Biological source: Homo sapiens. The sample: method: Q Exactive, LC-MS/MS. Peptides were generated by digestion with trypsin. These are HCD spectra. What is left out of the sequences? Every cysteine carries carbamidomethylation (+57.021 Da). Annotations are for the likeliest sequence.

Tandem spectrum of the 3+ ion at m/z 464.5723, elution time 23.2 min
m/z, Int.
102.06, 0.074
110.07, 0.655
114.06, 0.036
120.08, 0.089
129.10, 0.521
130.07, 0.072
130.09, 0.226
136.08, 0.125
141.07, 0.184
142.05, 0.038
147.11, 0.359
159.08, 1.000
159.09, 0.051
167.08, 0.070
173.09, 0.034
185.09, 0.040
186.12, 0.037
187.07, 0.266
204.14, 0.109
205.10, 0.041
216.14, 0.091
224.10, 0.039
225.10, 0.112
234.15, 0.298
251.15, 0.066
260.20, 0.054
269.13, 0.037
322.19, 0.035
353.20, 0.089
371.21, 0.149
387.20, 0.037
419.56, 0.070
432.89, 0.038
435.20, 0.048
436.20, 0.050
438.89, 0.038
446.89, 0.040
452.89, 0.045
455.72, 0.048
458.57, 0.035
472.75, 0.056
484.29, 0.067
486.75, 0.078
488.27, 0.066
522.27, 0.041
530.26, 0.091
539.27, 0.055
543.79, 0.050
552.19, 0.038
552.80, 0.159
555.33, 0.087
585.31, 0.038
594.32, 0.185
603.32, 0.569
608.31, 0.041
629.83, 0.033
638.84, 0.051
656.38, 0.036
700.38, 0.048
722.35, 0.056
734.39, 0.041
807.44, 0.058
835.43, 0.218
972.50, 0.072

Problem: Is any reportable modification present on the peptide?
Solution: None to report.

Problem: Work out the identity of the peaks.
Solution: 147.11 -> y1+ +K, 234.15 -> y2+ +S, 371.21 -> y3+ +H, 484.29 -> y4+ +L, 555.33 -> y5+ +A, 656.38 -> y6+ +T, 488.27 -> y8++ +RY, 552.80 -> y9++ +E, 603.32 -> y10++ +T, 638.84 -> y11++ +A, 187.07 -> b2+ +DA, 129.10 -> y1-H2O+, 130.09 -> y1-NH3+, 216.14 -> y2-H2O+, 353.20 -> y3-H2O+, 543.79 -> y9-H2O++, 594.32 -> y10-H2O++, 629.83 -> y11-H2O++, 159.08 -> a2+, 458.57 -> p-H2O+++, 173.09 -> AT internal, 225.10 -> HS internal, 251.15 -> LH internal, 322.19 -> ALH internal, 387.20 -> TER internal, 102.06 -> immonium E, 110.07 -> immonium H, 136.08 -> immonium Y

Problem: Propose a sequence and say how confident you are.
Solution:
- DATERYTALHSK	99%

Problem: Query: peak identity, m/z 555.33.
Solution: Ion: y5+. m/z: 555.33. Corresponds to the last 5 residues (ALHSK), charge 1+.

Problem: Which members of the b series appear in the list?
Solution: b2.

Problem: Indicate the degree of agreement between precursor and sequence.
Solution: The calculated m/z comes out at 464.5686, for an error of +7.9 ppm.

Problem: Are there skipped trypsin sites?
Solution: 1, after R5.